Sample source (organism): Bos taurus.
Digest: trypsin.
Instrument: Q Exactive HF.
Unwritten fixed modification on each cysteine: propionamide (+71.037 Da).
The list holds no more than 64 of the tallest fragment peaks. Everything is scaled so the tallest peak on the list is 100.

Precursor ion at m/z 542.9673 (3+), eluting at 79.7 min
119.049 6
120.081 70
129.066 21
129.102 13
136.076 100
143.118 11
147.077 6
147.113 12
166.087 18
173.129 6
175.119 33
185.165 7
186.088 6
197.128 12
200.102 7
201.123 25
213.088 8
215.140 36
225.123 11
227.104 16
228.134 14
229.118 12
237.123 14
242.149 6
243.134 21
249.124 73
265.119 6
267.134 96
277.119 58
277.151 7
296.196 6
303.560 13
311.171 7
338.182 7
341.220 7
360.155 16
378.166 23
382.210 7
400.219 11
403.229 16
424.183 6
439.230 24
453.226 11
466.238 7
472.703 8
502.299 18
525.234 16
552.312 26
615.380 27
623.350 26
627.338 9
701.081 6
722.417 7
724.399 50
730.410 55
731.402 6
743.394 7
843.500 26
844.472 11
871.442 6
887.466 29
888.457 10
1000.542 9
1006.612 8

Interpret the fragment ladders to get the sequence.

With m/z 542.9673 and charge 3+, the precursor has a neutral mass of 1625.880 Da.

Reading from the C-terminal end, the y series starts at water plus a proton (19.018):
y1 175.119: +156.101 = R
y2 338.182: +163.063 = Y
y3 439.230: +101.048 = T
y4 552.312: +113.082 = L/I
y5 623.350: +71.038 = A
y6 724.399: +101.049 = T
y7 887.466: +163.067 = Y
y8 1000.542: +113.076 = L/I
The whole peptide (MH+) lies 626.35 above the last y ion, matching a gap, left open

b ladder as read from the N-terminus, with a proton (1.007) as the base:
b 129.066: +128.059 = a gap that may be Q, or A + G (this step gives no order)
b 200.102: +71.036 = A
b 400.219: +200.117 = a gap that may be L/I + S, or T + V (this step gives no order)
b 627.338: +227.119 = a gap that may be A + R, or L/I + N, or Q + V (this step gives no order)

That gives [gap 128.059]A[gap 200.117][gap 227.119]LYTALTYR; these steps do not settle the rest. Mass does not tell L from I, so L stands for either.

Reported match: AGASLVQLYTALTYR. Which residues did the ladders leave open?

128.059 Da is AG, whose residues add up to 128.059.
200.117 Da is SL, whose residues add up to 200.116.
227.119 Da is VQ, whose residues add up to 227.127.
Whole peptide: calculated 1625.878 Da, measured 1625.880.

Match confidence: almost certain, 99%
Fragment matches: b2 at 129.066 | imm Y at 136.076 | y1 at 175.119 | b3 at 200.102 | y2 at 338.182 | internal LVQ at 341.220 | b5-H2O at 382.210 | b5 at 400.219 | y3 at 439.230 | y4 at 552.312 | y5 at 623.350 | b7 at 627.338 | b8-H2O at 722.417 | y6 at 724.399 | y7 at 887.466 | y8 at 1000.542
Apparently also in the isolation window: EIIDLVLDR/2 at m/z 543.31, with b2 at 243.134 | y3 at 403.229 | y4 at 502.299 | y5 at 615.380 | y6 at 730.410